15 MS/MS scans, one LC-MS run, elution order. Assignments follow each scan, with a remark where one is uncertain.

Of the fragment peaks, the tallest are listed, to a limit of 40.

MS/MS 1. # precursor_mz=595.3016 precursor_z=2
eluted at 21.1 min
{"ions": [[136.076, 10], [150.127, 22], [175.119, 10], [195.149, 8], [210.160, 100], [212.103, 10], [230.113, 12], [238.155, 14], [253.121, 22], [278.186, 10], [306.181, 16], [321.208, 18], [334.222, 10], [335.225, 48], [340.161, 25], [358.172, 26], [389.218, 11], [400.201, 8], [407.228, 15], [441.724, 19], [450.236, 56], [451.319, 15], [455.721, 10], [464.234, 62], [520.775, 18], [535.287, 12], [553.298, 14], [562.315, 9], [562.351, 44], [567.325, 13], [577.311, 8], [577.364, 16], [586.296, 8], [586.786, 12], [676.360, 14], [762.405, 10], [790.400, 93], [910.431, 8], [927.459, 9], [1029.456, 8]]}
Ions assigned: y3 at 400.201, b2 at 562.315, b3 at 676.360, b4 at 790.400, b5 at 927.459, b5²⁺ at 464.234, b6²⁺ at 520.775, b5-NH3 at 910.431, b5-NH3²⁺ at 455.721, a4 at 762.405, parent-H2O²⁺ at 586.296, parent-NH3²⁺ at 586.786
Matches:
- (tmtpro)-QENNHLM (confidence 95%)
Elemental formula: C43[13C]7H81N13[15N]2O16S
Backbone bonds with an ion: 5 of 6

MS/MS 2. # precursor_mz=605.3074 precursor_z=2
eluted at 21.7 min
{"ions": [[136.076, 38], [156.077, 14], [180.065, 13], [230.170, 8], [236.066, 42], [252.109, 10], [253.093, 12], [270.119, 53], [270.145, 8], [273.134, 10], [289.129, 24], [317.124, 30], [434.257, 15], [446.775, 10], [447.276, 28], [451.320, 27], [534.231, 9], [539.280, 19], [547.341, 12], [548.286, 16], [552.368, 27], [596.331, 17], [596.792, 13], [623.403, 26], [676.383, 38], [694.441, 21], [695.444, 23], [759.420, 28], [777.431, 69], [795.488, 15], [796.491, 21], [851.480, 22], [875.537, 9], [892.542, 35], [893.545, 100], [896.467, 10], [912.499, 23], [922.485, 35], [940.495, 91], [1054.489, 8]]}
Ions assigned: y2 at 270.119, y4 at 534.231, b1 at 434.257, b2 at 547.341, b3 at 676.383, b4 at 777.431, b5 at 940.495, b6²⁺ at 539.280, y2-H2O at 252.109, y2-NH3 at 253.093, b4-H2O at 759.420, b5-H2O at 922.485, a5 at 912.499, parent-NH3²⁺ at 596.792, immonium Y at 136.076
Matches:
- (tmtpro)-EIETYHN (confidence 99%)
Elemental formula: C47[13C]7H81N11[15N]2O18
Backbone bonds with an ion: 6 of 6

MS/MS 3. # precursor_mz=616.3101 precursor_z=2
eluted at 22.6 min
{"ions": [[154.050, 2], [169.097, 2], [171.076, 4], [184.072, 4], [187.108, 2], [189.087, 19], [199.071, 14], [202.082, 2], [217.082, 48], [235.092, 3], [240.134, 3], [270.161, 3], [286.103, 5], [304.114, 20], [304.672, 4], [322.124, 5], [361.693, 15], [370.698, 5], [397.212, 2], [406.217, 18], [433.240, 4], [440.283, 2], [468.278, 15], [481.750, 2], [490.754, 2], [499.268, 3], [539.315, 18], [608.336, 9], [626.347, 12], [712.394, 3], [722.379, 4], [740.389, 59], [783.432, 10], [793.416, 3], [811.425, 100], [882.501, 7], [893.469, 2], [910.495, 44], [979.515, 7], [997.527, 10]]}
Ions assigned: y2 at 235.092, y3 at 322.124, b1 at 468.278, b2 at 539.315, b3 at 626.347, b4 at 740.389, b5 at 811.425, b6 at 910.495, b7 at 997.527, y2-H2O at 217.082, y3-H2O at 304.114, b3-H2O at 608.336, b4-H2O at 722.379, b5-H2O at 793.416, b6-NH3 at 893.469, b7-H2O at 979.515, a1 at 440.283, a4 at 712.394, a5 at 783.432, a6 at 882.501, internal-VS-H2O at 169.097, internal-SN-H2O at 184.072, internal-VS at 187.108, internal-SN at 202.082
Matches:
- (tmtpro)-YASNAVSES (confidence 99%)
Elemental formula: C46[13C]7H83N11[15N]2O20
Backbone bonds with an ion: 7 of 8

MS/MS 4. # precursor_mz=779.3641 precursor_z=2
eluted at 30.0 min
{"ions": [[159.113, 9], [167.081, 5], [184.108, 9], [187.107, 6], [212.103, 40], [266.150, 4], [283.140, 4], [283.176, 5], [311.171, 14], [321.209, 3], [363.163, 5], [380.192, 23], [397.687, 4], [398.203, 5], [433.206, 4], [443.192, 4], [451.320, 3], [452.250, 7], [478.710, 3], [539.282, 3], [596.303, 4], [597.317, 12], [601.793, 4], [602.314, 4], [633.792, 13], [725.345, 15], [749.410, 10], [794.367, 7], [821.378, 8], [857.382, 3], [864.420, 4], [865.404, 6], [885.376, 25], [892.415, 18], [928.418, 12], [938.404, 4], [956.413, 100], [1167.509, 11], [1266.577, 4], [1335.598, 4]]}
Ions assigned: y6 at 602.314, b1 at 452.250, b2 at 539.282, b3 at 596.303, b4 at 725.345, b5 at 885.376, b6 at 956.413, b8 at 1167.509, b9 at 1266.577, y2-H2O at 187.107, b5-CH4SO at 821.378, b6-CH4SO at 892.415, b6-H2O at 938.404, b10-H2O at 1335.598, a5 at 857.382, a6 at 928.418, internal-PN-CO at 184.108, internal-PN at 212.103, internal-APN at 283.140, internal-PNV at 311.171, internal-PNVS at 398.203
Matches:
- (tmtpro)-M(ox)SGEC(cam)APNVSVS (confidence 99%)
Elemental formula: C56[13C]7H105N15[15N]2O24S2
Backbone bonds with an ion: 8 of 11

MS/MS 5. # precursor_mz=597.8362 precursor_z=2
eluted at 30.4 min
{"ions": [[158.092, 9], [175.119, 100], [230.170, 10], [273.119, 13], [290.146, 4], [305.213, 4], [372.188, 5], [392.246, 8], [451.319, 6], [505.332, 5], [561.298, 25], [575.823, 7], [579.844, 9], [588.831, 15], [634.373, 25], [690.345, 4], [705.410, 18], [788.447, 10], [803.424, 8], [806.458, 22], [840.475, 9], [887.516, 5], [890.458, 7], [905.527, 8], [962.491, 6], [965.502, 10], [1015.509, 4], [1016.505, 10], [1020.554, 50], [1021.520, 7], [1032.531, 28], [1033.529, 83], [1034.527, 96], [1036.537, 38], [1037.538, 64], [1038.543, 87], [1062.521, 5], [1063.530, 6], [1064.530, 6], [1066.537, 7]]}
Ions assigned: y1 at 175.119, y2 at 290.146, y5 at 561.298, y6 at 690.345, y7 at 803.424, b1 at 392.246, b2 at 505.332, b3 at 634.373, b4 at 705.410, b5 at 806.458, b6 at 905.527, b7 at 1020.554, y1-NH3 at 158.092, y2-NH3 at 273.119, y3-NH3 at 372.188, b5-H2O at 788.447, b6-H2O at 887.516, parent-H2O²⁺ at 588.831, cleaved tag at 305.213
Matches:
- (tmtpro)-SLEATVDR (confidence 99%)
Elemental formula: C44[13C]7H88N12[15N]2O18
Backbone bonds with an ion: 7 of 7

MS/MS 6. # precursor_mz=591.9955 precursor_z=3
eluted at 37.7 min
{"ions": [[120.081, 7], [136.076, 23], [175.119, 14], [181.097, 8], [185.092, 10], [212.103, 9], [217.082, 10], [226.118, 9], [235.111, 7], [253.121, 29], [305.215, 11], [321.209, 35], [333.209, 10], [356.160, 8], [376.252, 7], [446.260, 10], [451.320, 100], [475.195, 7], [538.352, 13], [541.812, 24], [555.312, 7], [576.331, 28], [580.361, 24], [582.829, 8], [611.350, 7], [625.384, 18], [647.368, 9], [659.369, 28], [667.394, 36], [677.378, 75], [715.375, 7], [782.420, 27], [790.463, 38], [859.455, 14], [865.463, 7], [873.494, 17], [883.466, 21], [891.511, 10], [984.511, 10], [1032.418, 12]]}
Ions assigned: y1 at 451.320, y2 at 580.361, y3 at 667.394, y4 at 782.420, y5 at 883.466, y6 at 984.511, b1 at 376.252, b3 at 576.331, b4 at 677.378, b5 at 790.463, b6 at 891.511, y5-H2O at 865.463, b4-H2O at 659.369, b6-H2O at 873.494, internal-TD at 217.082, cleaved tag at 305.215
Matches:
- (tmtpro)-AAETITTDSEK(tmtpro) (confidence 99%)
Elemental formula: C63[13C]14H130N14[15N]4O28
Backbone bonds with an ion: 9 of 10

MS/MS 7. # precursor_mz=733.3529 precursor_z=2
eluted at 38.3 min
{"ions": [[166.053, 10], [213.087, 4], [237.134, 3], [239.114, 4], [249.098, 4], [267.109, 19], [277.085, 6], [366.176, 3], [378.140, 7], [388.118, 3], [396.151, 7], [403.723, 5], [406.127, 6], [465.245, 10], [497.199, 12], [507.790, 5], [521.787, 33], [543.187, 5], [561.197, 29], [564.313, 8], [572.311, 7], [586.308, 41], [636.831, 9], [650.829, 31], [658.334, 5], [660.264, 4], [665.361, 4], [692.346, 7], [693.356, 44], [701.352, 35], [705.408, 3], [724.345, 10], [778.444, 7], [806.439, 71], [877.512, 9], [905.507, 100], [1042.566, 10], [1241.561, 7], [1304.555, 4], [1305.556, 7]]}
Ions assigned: y1 at 166.053, y4 at 561.197, y5 at 660.264, b1 at 465.245, b2 at 564.313, b3 at 693.356, b4 at 806.439, b5 at 905.507, b6 at 1042.566, b6²⁺ at 521.787, b7²⁺ at 586.308, b8²⁺ at 650.829, y2-H2O at 277.085, y3-H2O at 406.127, y4-CH4SO at 497.199, y4-H2O at 543.187, a3 at 665.361, a4 at 778.444, a5 at 877.512, parent-CH4SO²⁺ at 701.352, parent-H2O²⁺ at 724.345, internal-VH at 237.134, internal-HE-CO at 239.114, internal-HE-H2O at 249.098, internal-HE at 267.109, internal-VHE at 366.176, internal-HEE-H2O at 378.140, internal-HEE at 396.151
Matches:
- (tmtpro)-C(cam)VELVHEEM(ox) (confidence 99%)
Elemental formula: C55[13C]7H101N13[15N]2O21S2
Backbone bonds with an ion: 8 of 8

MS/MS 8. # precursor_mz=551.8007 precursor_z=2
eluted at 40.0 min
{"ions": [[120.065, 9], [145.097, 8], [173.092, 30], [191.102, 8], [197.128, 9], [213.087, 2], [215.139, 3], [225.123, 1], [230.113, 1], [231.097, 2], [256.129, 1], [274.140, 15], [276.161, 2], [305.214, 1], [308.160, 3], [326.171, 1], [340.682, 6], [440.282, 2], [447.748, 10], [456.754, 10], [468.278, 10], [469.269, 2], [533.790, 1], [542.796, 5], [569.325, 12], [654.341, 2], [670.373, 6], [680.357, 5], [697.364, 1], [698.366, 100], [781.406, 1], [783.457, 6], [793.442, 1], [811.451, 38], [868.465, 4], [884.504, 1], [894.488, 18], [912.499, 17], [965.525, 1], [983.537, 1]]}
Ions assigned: y1 at 120.065, y2 at 191.102, b1 at 468.278, b2 at 569.325, b3 at 698.366, b4 at 811.451, b5 at 912.499, b6 at 983.537, y2-H2O at 173.092, y3-H2O at 274.140, b3-H2O at 680.357, b4-H2O at 793.442, b5-H2O at 894.488, b6-H2O at 965.525, a1 at 440.282, a3 at 670.373, a4 at 783.457, a5 at 884.504, parent-H2O²⁺ at 542.796, internal-IT-H2O at 197.128, internal-TE-H2O at 213.087, internal-IT at 215.139, internal-TE at 231.097, cleaved tag at 305.214
Matches:
- (tmtpro)-YTEITAT (confidence 99%)
Elemental formula: C43[13C]7H80N8[15N]2O17
Backbone bonds with an ion: 6 of 6

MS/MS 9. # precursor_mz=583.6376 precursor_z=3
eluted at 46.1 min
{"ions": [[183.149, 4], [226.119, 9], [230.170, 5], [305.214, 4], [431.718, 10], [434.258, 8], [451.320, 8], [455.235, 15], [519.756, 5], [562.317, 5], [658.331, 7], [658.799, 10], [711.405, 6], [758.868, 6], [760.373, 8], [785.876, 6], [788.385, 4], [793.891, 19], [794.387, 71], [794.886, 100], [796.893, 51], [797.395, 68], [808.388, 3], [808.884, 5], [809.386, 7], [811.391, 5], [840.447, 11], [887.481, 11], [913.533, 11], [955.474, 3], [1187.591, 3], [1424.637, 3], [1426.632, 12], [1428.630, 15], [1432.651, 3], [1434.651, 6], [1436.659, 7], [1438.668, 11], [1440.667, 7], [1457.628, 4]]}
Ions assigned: y1 at 451.320, y3 at 711.405, y4²⁺ at 431.718, y7 at 1187.591, y8²⁺ at 658.331, b1 at 434.258, b2 at 562.317, b5 at 887.481, cleaved tag at 305.214
Matches:
- (tmtpro)-EQPLDEEMK(tmtpro) with a sodium ion in place of a proton (+21.982 Da); the site is not settled (confidence 40%)

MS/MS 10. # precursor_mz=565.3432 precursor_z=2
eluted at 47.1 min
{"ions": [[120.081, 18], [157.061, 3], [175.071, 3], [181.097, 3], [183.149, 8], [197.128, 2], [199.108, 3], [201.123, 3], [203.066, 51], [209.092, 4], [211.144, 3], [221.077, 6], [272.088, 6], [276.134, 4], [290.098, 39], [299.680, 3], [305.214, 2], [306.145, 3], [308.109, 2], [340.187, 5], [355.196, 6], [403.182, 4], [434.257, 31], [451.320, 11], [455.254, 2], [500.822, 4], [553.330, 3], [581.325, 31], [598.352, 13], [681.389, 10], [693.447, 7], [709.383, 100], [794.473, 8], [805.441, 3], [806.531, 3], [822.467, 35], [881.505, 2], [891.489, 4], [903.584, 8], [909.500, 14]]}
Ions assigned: y1 at 451.320, y3 at 693.447, y4 at 806.531, y5 at 903.584, y6²⁺ at 500.822, b2-H2O at 209.092, b3-H2O at 306.145, a2 at 199.108, cleaved tag at 305.214
Matches:
- EPPLELK(tmtpro) (confidence 90%)
Elemental formula: C46[13C]7H89N9[15N]2O15
Backbone bonds with an ion: 5 of 6

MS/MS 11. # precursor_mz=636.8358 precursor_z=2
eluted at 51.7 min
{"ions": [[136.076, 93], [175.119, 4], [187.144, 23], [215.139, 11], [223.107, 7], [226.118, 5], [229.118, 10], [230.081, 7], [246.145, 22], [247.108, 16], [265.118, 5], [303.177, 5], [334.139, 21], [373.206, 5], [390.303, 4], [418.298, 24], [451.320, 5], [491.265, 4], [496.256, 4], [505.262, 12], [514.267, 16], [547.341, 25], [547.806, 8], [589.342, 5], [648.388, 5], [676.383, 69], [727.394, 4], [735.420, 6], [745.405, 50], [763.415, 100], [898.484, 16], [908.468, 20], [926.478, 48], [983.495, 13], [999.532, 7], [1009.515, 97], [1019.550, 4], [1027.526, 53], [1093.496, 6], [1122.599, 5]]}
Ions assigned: y2 at 246.145, b1 at 418.298, b2 at 547.341, b3 at 676.383, b4 at 763.415, b5 at 926.478, b6 at 1027.526, y2-NH3 at 229.118, b4-H2O at 745.405, b5-H2O at 908.468, b6-H2O at 1009.515, b7-H2O at 1122.599, a1 at 390.303, a3 at 648.388, a4 at 735.420, a5 at 898.484, a6 at 999.532, internal-TL-CO at 187.144, internal-TL at 215.139, internal-YT-H2O at 247.108, internal-YT at 265.118, immonium Y at 136.076
Matches:
- (tmtpro)-IEESYTLN (confidence 99%)
Elemental formula: C50[13C]7H90N10[15N]2O20
Backbone bonds with an ion: 6 of 7

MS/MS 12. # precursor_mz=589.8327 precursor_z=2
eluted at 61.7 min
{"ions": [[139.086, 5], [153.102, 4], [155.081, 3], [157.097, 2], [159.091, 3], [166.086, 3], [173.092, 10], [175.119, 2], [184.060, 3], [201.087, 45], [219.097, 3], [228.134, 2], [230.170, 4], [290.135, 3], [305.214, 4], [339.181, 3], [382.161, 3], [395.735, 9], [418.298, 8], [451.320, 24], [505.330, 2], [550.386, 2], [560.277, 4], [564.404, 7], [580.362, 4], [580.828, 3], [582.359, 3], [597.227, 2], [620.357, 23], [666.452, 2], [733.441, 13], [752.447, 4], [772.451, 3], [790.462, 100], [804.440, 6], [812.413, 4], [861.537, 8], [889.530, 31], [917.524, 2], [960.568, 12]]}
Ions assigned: y2 at 219.097, y3 at 290.135, b1 at 418.298, b2 at 505.330, b3 at 620.357, b4 at 733.441, b5 at 790.462, b6 at 889.530, b7 at 960.568, y2-H2O at 201.087, b5-H2O at 772.451, a6 at 861.537, parent-H2O²⁺ at 580.828, internal-GV at 157.097, internal-GVA at 228.134, cleaved tag at 305.214
Matches:
- (tmtpro)-ISDLGVAEA (confidence 99%)
Elemental formula: C45[13C]7H88N10[15N]2O18
Backbone bonds with an ion: 7 of 8

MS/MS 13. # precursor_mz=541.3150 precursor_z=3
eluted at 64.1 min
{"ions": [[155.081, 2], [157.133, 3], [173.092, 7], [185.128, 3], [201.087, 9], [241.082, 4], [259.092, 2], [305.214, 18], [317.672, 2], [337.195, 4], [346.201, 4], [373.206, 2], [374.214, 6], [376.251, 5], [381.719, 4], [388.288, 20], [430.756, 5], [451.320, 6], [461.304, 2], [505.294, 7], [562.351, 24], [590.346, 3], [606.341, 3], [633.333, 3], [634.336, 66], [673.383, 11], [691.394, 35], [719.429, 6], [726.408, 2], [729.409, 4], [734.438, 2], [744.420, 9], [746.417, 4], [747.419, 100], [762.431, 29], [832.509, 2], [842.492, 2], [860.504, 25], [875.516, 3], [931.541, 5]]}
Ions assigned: y1 at 451.320, y2 at 562.351, y3 at 691.394, y3²⁺ at 346.201, y4 at 762.431, y4²⁺ at 381.719, y5 at 875.516, b1 at 376.251, b2 at 505.294, b3 at 634.336, b4 at 747.419, b5 at 860.504, b6 at 931.541, y3-H2O at 673.383, y3-H2O²⁺ at 337.195, y4-H2O at 744.420, y4-NH3²⁺ at 373.206, b4-H2O at 729.409, b5-H2O at 842.492, a3 at 606.341, a4 at 719.429, a5 at 832.509, internal-LA-CO at 157.133, internal-AE-CO at 173.092, internal-LA at 185.128, internal-AE at 201.087, internal-EE(-h2o) at 241.082, internal-EE at 259.092, cleaved tag at 305.214
Matches:
- (tmtpro)-AEELLAEE(-h2o)K(tmtpro) (confidence 80%)
- (tmtpro)-AEELLAE(-h2o)EK(tmtpro) (confidence 10%)
Positional isomers that this scan does not fully resolve.

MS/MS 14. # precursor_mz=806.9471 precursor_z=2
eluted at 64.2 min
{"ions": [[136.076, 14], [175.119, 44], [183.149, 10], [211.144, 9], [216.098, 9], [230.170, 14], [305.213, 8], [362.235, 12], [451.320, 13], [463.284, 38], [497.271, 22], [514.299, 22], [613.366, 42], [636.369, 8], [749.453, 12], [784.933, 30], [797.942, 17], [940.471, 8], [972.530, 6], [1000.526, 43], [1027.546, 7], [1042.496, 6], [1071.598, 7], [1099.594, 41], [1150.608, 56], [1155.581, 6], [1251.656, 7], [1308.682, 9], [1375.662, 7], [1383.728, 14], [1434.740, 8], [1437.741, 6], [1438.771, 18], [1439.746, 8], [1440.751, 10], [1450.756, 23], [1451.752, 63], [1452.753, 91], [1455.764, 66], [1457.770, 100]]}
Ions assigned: y1 at 175.119, y4 at 514.299, y5 at 613.366, y8 at 940.471, y10 at 1150.608, y11 at 1251.656, b1 at 362.235, b2 at 463.284, b7 at 1000.526, b8 at 1099.594, b11 at 1438.771, y4-NH3 at 497.271, a7 at 972.530, a8 at 1071.598, parent-H2O²⁺ at 797.942, cleaved tag at 305.213
Matches:
- (tmtpro)-GTPLDT(-h2o)EVPLER (confidence 50%)
- (tmtpro)-GTPLDTE(-h2o)VPLER (confidence 25%)
- (tmtpro)-GTPLD(-h2o)TEVPLER (confidence 15%)
Positional isomers that this scan does not fully resolve.

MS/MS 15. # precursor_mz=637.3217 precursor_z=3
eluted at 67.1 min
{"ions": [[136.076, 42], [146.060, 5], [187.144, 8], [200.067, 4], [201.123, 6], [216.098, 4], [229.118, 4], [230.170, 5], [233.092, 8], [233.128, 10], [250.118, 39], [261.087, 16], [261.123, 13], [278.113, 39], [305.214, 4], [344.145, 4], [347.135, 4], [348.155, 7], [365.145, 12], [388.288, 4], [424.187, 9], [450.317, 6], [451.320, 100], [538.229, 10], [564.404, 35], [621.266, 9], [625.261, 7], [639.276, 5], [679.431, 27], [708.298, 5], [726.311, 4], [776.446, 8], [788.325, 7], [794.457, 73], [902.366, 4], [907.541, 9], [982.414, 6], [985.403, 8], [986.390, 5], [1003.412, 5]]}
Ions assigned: y1 at 451.320, y2 at 564.404, y3 at 679.431, y4 at 794.457, y5 at 907.541, b2 at 278.113, b3 at 365.145, b5 at 625.261, b6 at 788.325, b7 at 902.366, b8 at 1003.412, y4-H2O at 776.446, b2-NH3 at 261.087, b3-H2O at 347.135, b8-H2O at 985.403, b8-NH3 at 986.390, a2 at 250.118, internal-ID-CO at 201.123, internal-NT at 216.098, internal-ID at 229.118, internal-PY-CO at 233.128, internal-PY at 261.123, internal-IDD at 344.145, internal-YSP at 348.155, internal-PYY at 424.187, internal-PYYN at 538.229, internal-PYYNT at 639.276, immonium Y at 136.076, cleaved tag at 305.214
Matches:
- NYSPYYNTIDDLK(tmtpro) (confidence 99%)
Elemental formula: C81[13C]7H129N17[15N]2O28
Backbone bonds with an ion: 10 of 12

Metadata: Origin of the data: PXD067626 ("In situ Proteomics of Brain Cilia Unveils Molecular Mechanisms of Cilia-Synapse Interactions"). The sample was obtained from Mus musculus. Conditions of this sample: extract: streptavidin-enriched biotinylated proteins; fraction: fraction 2. The sample was digested using trypsin. Fragmentation method: HCD.